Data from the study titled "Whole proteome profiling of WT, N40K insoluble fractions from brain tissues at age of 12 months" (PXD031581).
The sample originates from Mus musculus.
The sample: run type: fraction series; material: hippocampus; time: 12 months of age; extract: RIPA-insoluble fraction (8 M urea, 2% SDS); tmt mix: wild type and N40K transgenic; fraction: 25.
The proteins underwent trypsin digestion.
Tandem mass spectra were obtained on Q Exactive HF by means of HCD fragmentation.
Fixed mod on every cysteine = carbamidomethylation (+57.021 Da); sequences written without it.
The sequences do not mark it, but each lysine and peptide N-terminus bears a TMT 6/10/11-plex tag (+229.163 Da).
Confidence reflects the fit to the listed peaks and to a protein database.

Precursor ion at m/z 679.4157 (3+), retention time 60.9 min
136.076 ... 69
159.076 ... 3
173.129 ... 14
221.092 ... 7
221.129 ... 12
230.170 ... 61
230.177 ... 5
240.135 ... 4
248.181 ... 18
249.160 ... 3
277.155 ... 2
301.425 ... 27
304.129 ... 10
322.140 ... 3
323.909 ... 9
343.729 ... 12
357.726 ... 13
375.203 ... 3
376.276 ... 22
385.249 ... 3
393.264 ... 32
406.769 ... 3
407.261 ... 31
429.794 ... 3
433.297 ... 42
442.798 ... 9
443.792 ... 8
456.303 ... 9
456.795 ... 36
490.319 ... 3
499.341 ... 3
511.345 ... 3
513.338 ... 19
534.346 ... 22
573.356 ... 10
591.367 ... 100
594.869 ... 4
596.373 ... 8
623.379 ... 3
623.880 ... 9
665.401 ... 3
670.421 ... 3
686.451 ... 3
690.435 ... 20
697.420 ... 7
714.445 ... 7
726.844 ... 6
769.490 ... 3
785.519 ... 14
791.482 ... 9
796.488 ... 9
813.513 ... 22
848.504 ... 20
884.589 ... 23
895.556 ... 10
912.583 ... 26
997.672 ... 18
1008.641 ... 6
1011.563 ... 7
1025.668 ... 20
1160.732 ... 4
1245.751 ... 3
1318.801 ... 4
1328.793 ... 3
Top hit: RVQTVVLYGTVGTGK
Probability correct: 99%
Not ruled out: none found
Mods: only the fixed ones
Formula: C86[13C]8H160N22[15N]2O25
Explained intensity: 77%
Backbone bonds with an ion: 11 of 14
Protein: NLR family member X1 (Nlrx1, Q3TL44)
Location: 158-172
Protein's organism: Mus musculus
Observed mass: 2035.225 Da
Order not shown by the fragments: R1-T4
Marked peaks:
136.076 ... 69 (Y immonium)
159.076 ... 3 (GT internal)
173.129 ... 14 (none)
221.092 ... 7 (YG internal)
221.129 ... 12 (none)
230.170 ... 61 (tag ion)
230.177 ... 5 (none)
240.135 ... 4 (none)
248.181 ... 18 (none)
249.160 ... 3 (LY-CO internal)
277.155 ... 2 (LY internal)
301.425 ... 27 (none)
304.129 ... 10 (YGT-H2O internal)
322.140 ... 3 (YGT internal)
323.909 ... 9 (none)
343.729 ... 12 (none)
357.726 ... 13 (b4 2+)
375.203 ... 3 (none)
376.276 ... 22 (y1)
385.249 ... 3 (none)
393.264 ... 32 (none)
406.769 ... 3 (none)
407.261 ... 31 (b5 2+)
429.794 ... 3 (none)
433.297 ... 42 (y2)
442.798 ... 9 (none)
443.792 ... 8 (none)
456.303 ... 9 (none)
456.795 ... 36 (b6 2+)
490.319 ... 3 (none)
499.341 ... 3 (none)
511.345 ... 3 (none)
513.338 ... 19 (b7 2+)
534.346 ... 22 (y3)
573.356 ... 10 (y4-H2O)
591.367 ... 100 (y4)
594.869 ... 4 (b8 2+)
596.373 ... 8 (b3-NH3)
623.379 ... 3 (b9 2+)
623.880 ... 9 (none)
665.401 ... 3 (none)
670.421 ... 3 (none)
686.451 ... 3 (a4)
690.435 ... 20 (y5)
697.420 ... 7 (b4-NH3)
714.445 ... 7 (b4)
726.844 ... 6 (none)
769.490 ... 3 (none)
785.519 ... 14 (a5)
791.482 ... 9 (y6)
796.488 ... 9 (b5-NH3)
813.513 ... 22 (b5)
848.504 ... 20 (y7)
884.589 ... 23 (a6)
895.556 ... 10 (b6-NH3)
912.583 ... 26 (b6)
997.672 ... 18 (a7)
1008.641 ... 6 (b7-NH3)
1011.563 ... 7 (y8)
1025.668 ... 20 (b7)
1160.732 ... 4 (none)
1245.751 ... 3 (b9)
1318.801 ... 4 (none)
1328.793 ... 3 (b10-H2O)